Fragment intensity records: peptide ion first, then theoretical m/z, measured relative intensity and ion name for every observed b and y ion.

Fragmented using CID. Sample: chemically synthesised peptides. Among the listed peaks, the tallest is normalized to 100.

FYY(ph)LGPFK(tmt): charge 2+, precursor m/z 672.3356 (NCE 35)
554.17(100) "b3"
620.40(75) "y3"
790.50(64) "y5"
724.27(41) "b5"
376.28(24) "y1"
677.42(19) "y4"
1033.53(15) "y6"
517.27(14) "y6^2+"
968.40(11) "b7"
311.14(6) "b2"
523.34(5) "y2"
598.80(3) "y7^2+"
339.21(1) "y4^2+"
821.33(1) "b6"

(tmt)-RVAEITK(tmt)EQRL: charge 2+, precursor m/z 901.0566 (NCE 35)
835.51(100) "b10^2+"
1385.85(32) "b8"
685.42(25) "b4"
1116.69(22) "y7"
416.26(20) "y3"
1415.84(14) "y10"
757.46(12) "b9^2+"
1316.77(7) "y9"
386.27(6) "b1"
798.50(5) "b5"
1003.61(5) "y6"
556.38(4) "b3"
628.91(4) "b7^2+"
693.43(4) "b8^2+"
1256.81(4) "b7"
708.42(3) "y10^2+"
485.34(2) "b2"
1245.74(2) "y8"
1513.91(2) "b9"
399.76(1) "b5^2+"
545.30(1) "y4"
623.37(1) "y8^2+"
658.89(1) "y9^2+"

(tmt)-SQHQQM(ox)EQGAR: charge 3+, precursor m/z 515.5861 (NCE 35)
582.32(100) "b3"
355.69(75) "b4^2+"
419.72(62) "b5^2+"
493.24(44) "b6^2+"
445.26(38) "b2"
557.76(38) "b7^2+"
835.37(38) "y7"
482.22(31) "y8^2+"
707.31(31) "y6"
303.18(25) "y3"
560.28(25) "y5"
291.66(19) "b3^2+"
431.24(19) "y4"
710.38(19) "b4"
354.16(12) "y6^2+"
621.79(12) "b8^2+"
650.30(12) "b9^2+"
685.82(12) "b10^2+"
550.75(6) "y9^2+"
963.43(6) "y8"

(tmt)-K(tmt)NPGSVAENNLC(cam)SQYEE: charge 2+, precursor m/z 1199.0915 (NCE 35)
1125.56(100) "b16^2+"
979.51(73) "b14^2+"
1061.04(52) "b15^2+"
701.47(50) "b2"
871.97(38) "b12^2+"
1041.65(35) "b6"
791.95(32) "b11^2+"
1112.68(32) "b7"
1241.73(27) "b8"
735.41(26) "b10^2+"
1582.90(25) "b11"
587.43(21) "b1"
915.48(21) "b13^2+"
1696.71(18) "y15"
1469.81(17) "b10"
942.58(16) "b5"
1355.77(15) "b9"
1042.41(14) "y8"
1356.54(12) "y11"
855.55(9) "b4"
621.37(7) "b8^2+"
678.39(6) "b9^2+"
1742.93(6) "b12"
1156.46(5) "y9"
815.29(4) "y6"
1810.75(4) "y16"
1829.96(4) "b13"
798.52(3) "b3"
655.26(2) "y5"
928.37(2) "y7"
1599.66(2) "y14"
568.22(1) "y4"
1285.50(1) "y10"
1455.61(1) "y12"

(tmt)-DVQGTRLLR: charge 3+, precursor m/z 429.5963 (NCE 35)
471.80(100) "y8^2+"
345.20(46) "b1"
444.27(37) "b2"
556.83(27) "b8^2+"
500.29(22) "b7^2+"
557.39(22) "y4"
175.12(17) "y1"
401.29(17) "y3"
443.75(14) "b6^2+"
572.32(9) "b3"
288.20(8) "y2"
629.35(5) "b4"
329.72(3) "y5^2+"
358.23(2) "y6^2+"
730.39(2) "b5"
279.20(1) "y4^2+"

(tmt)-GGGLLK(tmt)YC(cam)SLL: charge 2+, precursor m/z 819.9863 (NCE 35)
754.44(100) "b10^2+"
697.90(96) "b9^2+"
654.38(52) "b8^2+"
492.83(30) "b6^2+"
574.37(23) "b7^2+"
1012.57(13) "y6"
514.32(12) "b4"
627.40(12) "b5"
1125.65(10) "y7"
984.66(9) "b6"
401.23(6) "b3"
1352.78(6) "y10"
655.31(5) "y5"
1147.72(4) "b7"
344.21(3) "b2"
287.19(2) "b1"
1238.74(2) "y8"
1295.76(2) "y9"